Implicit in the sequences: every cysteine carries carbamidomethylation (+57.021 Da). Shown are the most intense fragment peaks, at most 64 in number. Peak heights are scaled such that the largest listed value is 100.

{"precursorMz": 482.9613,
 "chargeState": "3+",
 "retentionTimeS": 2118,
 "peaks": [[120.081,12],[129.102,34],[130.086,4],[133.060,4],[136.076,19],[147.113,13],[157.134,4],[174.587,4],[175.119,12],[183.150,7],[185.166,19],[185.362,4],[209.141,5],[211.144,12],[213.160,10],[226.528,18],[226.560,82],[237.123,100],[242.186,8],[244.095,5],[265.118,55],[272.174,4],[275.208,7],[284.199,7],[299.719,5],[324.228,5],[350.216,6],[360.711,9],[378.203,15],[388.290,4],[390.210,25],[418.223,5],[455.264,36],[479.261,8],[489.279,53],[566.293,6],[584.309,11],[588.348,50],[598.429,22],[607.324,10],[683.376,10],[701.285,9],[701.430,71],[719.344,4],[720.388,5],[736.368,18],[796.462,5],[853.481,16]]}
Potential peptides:
#1 HVIEQELPLIKK 0.90
Modified residues: none
Formula: C67H115N17O18
Mass error: +1.0 ppm
Share of listed intensity explained: 16%
Cleavages seen: 8 of 11
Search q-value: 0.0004
Protein match: Argonaute-like protein (FOMPIDRAFT_1058570, S8FRA0)
Location: 733-744
Order not shown by the fragments: H1-I3, P8-L9
Fragment matches: 147.113 y1, 275.208 y2, 388.290 y3, 598.429 y5, 299.719 y5²⁺, 350.216 b3, 479.261 b4, 607.324 b5, 736.368 b6, 129.102 y1-H2O, 130.086 y1-NH3, 719.344 b6-NH3, 209.141 a2
Likely co-fragmented peptide: LGLVEPPNK (2+, m/z 483.78): 284.199 b3, 455.264 y4, 584.309 y5, 683.376 y6, 796.462 y7, 853.481 y8

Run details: The sample was obtained from Fomitopsis pinicola. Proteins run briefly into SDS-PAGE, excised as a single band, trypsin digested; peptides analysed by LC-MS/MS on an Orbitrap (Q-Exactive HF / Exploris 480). The protease used was trypsin. Measured on Orbitrap Exploris 480.